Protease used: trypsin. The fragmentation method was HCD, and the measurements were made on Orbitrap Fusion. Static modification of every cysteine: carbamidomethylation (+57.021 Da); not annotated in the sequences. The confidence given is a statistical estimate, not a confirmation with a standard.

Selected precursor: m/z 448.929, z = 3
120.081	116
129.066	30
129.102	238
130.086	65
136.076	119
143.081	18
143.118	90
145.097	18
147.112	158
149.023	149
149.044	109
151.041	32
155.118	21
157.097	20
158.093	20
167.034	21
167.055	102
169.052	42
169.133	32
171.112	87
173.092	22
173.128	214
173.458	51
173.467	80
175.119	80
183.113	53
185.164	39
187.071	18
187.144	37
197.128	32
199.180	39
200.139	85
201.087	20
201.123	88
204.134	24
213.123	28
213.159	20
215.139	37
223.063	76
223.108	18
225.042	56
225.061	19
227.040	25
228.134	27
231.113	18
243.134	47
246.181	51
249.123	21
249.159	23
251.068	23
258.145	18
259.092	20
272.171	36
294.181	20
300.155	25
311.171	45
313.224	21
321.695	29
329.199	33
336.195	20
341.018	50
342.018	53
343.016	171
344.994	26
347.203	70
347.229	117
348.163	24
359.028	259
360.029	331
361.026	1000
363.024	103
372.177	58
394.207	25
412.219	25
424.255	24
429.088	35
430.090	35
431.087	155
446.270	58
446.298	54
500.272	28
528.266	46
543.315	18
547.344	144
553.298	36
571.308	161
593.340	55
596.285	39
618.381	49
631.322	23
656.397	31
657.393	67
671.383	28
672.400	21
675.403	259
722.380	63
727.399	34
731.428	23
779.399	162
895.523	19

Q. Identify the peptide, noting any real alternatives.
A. AKLEEVGATVTVK (99%)

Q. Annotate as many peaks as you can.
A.
| m/z | ion |
|---|---|
| 129.102 | y1-18 |
| 130.086 | y1-17 |
| 147.112 | y1 |
| 183.113 | b2-17 |
| 200.139 | b2 |
| 213.123 | b4-17^2 |
| 215.139 | y4-17^2 |
| 228.134 | int(VGA) |
| 246.181 | y2 |
| 313.224 | b3 |
| 329.199 | y7-18^2 |
| 347.229 | y3 |
| 372.177 | int(LEE) |
| 424.255 | b4-18 |
| 446.298 | y4 |
| 500.272 | int(KLEE) |
| 543.315 | a5 |
| 547.344 | y5 |
| 553.298 | b5-18 |
| 571.308 | b5 |
| 618.381 | y6 |
| 657.393 | y7-18 |
| 675.403 | y7 |
| 727.399 | b7 |

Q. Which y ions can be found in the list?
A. y1, y2, y3, y4, y5, y6 and y7.

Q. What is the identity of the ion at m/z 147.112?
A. For m/z 147.112, the assignment is y1: the last residue (K), charge 1+.